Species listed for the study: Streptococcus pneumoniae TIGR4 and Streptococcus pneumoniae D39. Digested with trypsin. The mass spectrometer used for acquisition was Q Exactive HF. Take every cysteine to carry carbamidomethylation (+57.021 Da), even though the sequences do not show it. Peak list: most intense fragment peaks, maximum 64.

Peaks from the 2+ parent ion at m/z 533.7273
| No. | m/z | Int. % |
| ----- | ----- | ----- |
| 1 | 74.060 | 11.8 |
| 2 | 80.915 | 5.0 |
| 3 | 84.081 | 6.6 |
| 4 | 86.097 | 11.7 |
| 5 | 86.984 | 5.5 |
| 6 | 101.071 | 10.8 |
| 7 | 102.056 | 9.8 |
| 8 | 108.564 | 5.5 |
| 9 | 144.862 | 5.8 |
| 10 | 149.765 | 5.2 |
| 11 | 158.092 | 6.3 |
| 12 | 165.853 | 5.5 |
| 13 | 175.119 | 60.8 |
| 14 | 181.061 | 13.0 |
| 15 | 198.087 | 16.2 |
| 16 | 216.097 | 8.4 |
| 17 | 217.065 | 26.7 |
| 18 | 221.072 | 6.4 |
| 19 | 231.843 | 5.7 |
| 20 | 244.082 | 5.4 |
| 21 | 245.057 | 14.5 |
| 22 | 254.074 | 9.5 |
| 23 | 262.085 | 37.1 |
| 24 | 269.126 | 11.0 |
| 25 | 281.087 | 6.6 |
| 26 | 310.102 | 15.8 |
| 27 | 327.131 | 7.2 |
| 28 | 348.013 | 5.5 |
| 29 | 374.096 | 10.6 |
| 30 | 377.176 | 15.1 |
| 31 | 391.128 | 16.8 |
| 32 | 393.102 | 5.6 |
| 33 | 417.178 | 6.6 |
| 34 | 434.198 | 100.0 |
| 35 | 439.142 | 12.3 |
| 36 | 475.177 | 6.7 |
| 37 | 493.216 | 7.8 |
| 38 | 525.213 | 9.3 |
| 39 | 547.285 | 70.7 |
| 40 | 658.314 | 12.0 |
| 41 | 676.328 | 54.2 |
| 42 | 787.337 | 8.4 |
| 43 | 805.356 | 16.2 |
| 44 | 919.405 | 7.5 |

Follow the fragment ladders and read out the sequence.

For the precursor at m/z 533.7273 in charge state 2+, the neutral mass is 1065.440 Da.

y series, C-terminal residue first, counted from water plus a proton (19.018):
y1 175.119: +156.101 = R
y3 377.176: +202.057 = a gap (could be D + S, in either order)
y4 434.198: +57.022 = G
y5 547.285: +113.087 = L/I
y6 676.328: +129.043 = E
y7 805.356: +129.028 = E
y8 919.405: +114.049 = N
The last y ion falls 147.04 short of MH+, which corresponds to M(+15.99)

In the b series, reading runs from the N-terminus and begins at a proton (1.007):
b2 262.085: +261.078 = a gap (could be C(+57.02) + T, or M(+15.99) + N, in either order)
b3 391.128: +129.043 = E

Reading, N- to C-terminus: M[Oxidation]NEELG(202.057 Da)R (unresolved stretches are given as masses). L = Leu or Ile.

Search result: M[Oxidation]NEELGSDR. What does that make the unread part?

202.057 Da is SD, whose residues add up to 202.059.
Peptide mass: 1065.440 Da (calculated).

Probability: 0.99
Fragment annotation:
y1 175.12
y3 377.18
y4 434.20
y5 547.29
y6 676.33
y7 805.36
y8 919.41
b2 262.09
b3 391.13
y1-17 158.09
y4-17 417.18
y6-18 658.31
b2-64 198.09
b2-17 245.06
b3-64 327.13
b3-17 374.10
precursor-17^2 525.21
imm L/I 86.10
imm E 102.06